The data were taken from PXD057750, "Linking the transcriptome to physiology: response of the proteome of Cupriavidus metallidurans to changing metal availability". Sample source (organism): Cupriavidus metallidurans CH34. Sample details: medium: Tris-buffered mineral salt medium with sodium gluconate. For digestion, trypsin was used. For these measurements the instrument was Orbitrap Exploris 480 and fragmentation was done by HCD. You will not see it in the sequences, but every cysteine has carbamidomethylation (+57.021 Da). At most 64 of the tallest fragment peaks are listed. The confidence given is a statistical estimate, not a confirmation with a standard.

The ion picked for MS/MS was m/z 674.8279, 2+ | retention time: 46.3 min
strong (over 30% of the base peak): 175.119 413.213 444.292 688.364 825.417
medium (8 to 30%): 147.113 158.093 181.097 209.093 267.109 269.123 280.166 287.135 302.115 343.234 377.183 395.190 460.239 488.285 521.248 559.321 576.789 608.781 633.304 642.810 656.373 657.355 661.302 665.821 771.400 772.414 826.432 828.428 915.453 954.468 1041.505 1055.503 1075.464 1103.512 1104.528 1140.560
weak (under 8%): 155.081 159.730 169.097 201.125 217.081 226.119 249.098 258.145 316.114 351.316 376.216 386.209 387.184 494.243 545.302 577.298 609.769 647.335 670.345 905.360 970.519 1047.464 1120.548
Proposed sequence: [Gln->pyro-Glu]-QPVSEHEDGLVR, probability 99%
Mass error: -0.5 ppm
Bond coverage: 9 of 11
Neutral mass: 1347.641 Da
Residues whose order the peaks leave open: Q1-P2, G9-L10
Explained peaks:
| m/z | ion |
|---|---|
| 175.119 | y1 |
| 444.292 | y4 |
| 559.321 | y5 |
| 688.364 | y6 |
| 825.417 | y7 |
| 413.213 | y7^2 |
| 954.468 | y8 |
| 1041.505 | y9 |
| 521.248 | y9^2 |
| 1140.560 | y10 |
| 209.093 | b2 |
| 395.190 | b4 |
| 661.302 | b6 |
| 905.360 | b8 |
| 1075.464 | b10 |
| 158.093 | y1-17 |
| 670.345 | y6-18 |
| 377.183 | b4-18 |
| 181.097 | a2 |
| 280.166 | a3 |
| 665.821 | p-18^2 |
| 217.081 | int. SE |
| 249.098 | int. EH-18 |
| 267.109 | int. EH |